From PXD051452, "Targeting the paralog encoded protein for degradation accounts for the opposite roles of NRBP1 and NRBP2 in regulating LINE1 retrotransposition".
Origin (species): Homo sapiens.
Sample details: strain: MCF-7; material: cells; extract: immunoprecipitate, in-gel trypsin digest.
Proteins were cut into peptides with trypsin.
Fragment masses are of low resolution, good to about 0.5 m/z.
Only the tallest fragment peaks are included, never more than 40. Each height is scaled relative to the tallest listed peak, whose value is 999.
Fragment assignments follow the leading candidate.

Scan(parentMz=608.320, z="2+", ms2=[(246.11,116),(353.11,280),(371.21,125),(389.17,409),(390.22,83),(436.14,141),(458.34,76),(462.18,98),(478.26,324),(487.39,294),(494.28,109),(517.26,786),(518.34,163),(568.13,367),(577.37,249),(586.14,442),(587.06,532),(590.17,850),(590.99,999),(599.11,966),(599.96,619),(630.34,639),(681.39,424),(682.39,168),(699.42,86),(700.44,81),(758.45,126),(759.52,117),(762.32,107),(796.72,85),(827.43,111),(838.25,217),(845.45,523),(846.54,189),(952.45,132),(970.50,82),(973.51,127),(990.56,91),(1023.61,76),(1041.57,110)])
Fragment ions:
| m/z | ion |
|---|---|
| 246.11 | y2 +AR |
| 389.17 | y3 +E[+14.0157] |
| 517.26 | y4 +Q |
| 630.34 | y5 +I |
| 758.45 | y6 +Q |
| 845.45 | y7 +S |
| 973.51 | y8 +Q |
| 487.39 | y8(2+) |
| 371.21 | b3 +ELQ |
| 458.34 | b4 +S |
| 586.14 | b5 +Q |
| 699.42 | b6 +I |
| 827.43 | b7 +Q |
| 970.50 | b8 +E[+14.0157] |
| 1041.57 | b9 +A |
| 353.11 | b3-18 |
| 681.39 | b6-18 |
| 952.45 | b8-18 |
| 1023.61 | b9-18 |
| 599.11 | precursor-18(2+) |
| 390.22 | y3 M+1 |
| 518.34 | y4 M+1 |
| 682.39 | b6-18 M+1 |
| 846.54 | y7 M+1 |
ID: ELQSQIQE[+14.0157]AR - probable, 90%
Chemical formula: C50H86N16O19 | Bonds covered: 8 of 9 | Protein match: Dolichol-phosphate mannosyltransferase subunit 3 (DPM3, Q9P2X0)